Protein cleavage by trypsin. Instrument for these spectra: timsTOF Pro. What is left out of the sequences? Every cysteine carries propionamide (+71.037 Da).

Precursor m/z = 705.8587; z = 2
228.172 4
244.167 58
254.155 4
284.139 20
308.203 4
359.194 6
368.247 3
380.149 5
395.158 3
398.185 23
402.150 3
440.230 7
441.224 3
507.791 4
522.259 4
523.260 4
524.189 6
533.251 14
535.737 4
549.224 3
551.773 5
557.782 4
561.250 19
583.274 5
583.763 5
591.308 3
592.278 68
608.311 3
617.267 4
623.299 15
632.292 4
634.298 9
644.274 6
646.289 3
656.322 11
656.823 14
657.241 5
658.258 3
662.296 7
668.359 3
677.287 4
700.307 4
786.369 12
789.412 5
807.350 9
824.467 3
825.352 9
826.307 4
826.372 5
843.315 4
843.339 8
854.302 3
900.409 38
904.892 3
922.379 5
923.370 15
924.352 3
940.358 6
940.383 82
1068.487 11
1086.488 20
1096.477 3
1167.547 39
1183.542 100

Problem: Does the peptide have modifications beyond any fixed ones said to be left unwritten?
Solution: Modifications to report: none.

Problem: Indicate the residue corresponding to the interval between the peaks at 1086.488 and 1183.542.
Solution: The spacing comes out at 97.054. That corresponds to proline (P), residue mass 97.053.

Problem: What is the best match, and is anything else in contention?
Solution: VKPWNYTYDPK
Chance of being right: 99%

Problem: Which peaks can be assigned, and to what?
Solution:
y2	244.17
y3	359.19
y4	522.26
y5	623.30
y6	786.37
y7	900.41
y8	1086.49
y9	1183.54
y9(2+)	592.28
y10(2+)	656.32
b2	228.17
b9	1167.55
y8-H2O	1068.49
y9-H2O(2+)	583.27
y9-NH3(2+)	583.76
b5-NH3	608.31
PW internal	284.14
PWN internal	398.19
PWNY internal	561.25
PWNYT internal	662.30
PWNYTY internal	825.35
y10(2+) M+1	656.82

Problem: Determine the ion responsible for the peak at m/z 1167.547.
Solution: m/z 1167.547, ion b9, the first 9 residues (VKPWNYTYD), charge 1+.

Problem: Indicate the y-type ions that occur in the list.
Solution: y2, y3, y4, y5, y6, y7, y8, y9 and y10.